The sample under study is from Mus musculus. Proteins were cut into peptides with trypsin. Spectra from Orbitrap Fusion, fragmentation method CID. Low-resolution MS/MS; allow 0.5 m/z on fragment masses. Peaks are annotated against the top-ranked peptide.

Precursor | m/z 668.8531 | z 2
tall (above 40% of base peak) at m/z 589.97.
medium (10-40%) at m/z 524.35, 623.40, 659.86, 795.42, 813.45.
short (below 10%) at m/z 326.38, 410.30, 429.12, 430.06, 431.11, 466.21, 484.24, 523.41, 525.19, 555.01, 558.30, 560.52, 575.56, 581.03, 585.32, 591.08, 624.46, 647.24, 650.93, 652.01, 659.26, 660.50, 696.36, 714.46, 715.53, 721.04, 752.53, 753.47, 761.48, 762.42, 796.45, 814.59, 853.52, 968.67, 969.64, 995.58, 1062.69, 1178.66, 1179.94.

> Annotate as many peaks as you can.
524.35 → y4
623.40 → y5 +V
752.53 → y6 +E
853.52 → y7 +T
968.67 → y8 +D
589.97 → y10^2 +PL
585.32 → b6
714.46 → b7 +E
813.45 → b8 +V
581.03 → y10-H2O^2
466.21 → b5-H2O
696.36 → b7-H2O
795.42 → b8-H2O
659.86 → parent-H2O^2
525.19 → y4+i
624.46 → y5+i
715.53 → b7+i
753.47 → y6+i
814.59 → b8+i
969.64 → y8+i

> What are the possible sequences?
{"GTPLDTEVPLER(+10.01)": "99%"}

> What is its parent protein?
Pyruvate carboxylase, mitochondrial (Pc, Q05920), residues 819 to 830 (other genes whose proteins hold it: 1).

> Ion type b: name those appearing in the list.
b6, b7 and b8.

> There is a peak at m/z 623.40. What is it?
Identity of m/z 623.40: y5 - the last 5 residues (VPLER), charge 1+.

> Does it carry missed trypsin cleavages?
Missed cleavages: none.